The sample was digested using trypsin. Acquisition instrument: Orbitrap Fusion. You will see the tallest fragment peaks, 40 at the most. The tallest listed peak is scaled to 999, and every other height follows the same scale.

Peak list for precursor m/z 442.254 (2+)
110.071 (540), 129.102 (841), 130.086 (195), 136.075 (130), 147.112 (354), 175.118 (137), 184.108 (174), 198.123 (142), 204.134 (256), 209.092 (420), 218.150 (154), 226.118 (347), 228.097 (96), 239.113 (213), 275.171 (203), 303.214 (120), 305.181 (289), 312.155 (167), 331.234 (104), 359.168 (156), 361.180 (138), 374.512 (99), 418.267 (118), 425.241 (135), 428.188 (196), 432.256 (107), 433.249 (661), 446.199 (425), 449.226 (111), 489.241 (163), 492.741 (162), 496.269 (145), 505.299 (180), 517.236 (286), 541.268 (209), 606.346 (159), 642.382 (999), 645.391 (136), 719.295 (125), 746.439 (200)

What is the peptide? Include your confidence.
HTVTGIAGK
Confidence in the match: secure

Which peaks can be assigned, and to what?
y1-H2O = 129.102, prec-H2O^2+ = 433.249, imm H = 110.071, y1 = 147.112, y2 = 204.134, b2 = 239.113, y3 = 275.171, y8 = 746.439, y1-NH3 = 130.086, y7 = 645.391
Probably co-isolated: RSDSASDTSISAK, charge 3, m/z 442.22; its peaks: y2 = 218.150, y3 = 305.181, b3 = 359.168, y4 = 418.267, b4 = 446.199, y5 = 505.299, b5 = 517.236, y6 = 606.346, b7 = 719.295